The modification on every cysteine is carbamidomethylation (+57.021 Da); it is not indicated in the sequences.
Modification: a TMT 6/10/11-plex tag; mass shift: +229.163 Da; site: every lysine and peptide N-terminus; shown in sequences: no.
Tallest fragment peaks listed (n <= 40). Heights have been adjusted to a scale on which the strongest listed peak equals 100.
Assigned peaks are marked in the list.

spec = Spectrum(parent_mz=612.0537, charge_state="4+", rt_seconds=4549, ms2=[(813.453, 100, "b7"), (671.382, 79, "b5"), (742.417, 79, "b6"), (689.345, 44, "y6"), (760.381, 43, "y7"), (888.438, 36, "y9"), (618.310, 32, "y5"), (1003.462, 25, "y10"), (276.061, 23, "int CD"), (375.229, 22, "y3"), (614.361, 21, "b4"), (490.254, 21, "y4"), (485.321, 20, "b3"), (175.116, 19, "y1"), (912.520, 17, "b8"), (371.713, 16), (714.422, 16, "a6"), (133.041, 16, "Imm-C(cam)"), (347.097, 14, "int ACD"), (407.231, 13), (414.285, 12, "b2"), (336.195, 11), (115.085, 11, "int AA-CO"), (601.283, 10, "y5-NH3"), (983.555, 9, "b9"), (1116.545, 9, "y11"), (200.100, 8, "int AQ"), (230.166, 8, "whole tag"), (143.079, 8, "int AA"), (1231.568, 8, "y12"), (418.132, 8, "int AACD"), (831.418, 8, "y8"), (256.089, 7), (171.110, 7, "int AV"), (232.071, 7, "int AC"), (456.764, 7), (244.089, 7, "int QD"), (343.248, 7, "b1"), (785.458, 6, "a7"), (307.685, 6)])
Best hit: LAAEGAAVAACDLDGAAAQDTVR
Confidence: very strong, 99%
PTMs: only the fixed ones
Monoisotopic mass: 2444.2168 Da
Matched intensity: 93%
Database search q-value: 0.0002
Protein match: (3R)-3-hydroxyacyl-CoA dehydrogenase (Hsd17b8, P50171)
Neutral mass: 2444.186 Da

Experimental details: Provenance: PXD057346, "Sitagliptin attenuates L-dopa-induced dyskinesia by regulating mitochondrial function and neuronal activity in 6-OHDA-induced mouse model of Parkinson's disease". The analysed material came from Mus musculus. Sample details: run type: fraction series; material: striatum; mixed conditions: vehicle + L-dopa and sitagliptin + L-dopa; fraction: fraction 03. Proteins were proteolysed with trypsin. These are HCD spectra acquired on Orbitrap Exploris 240.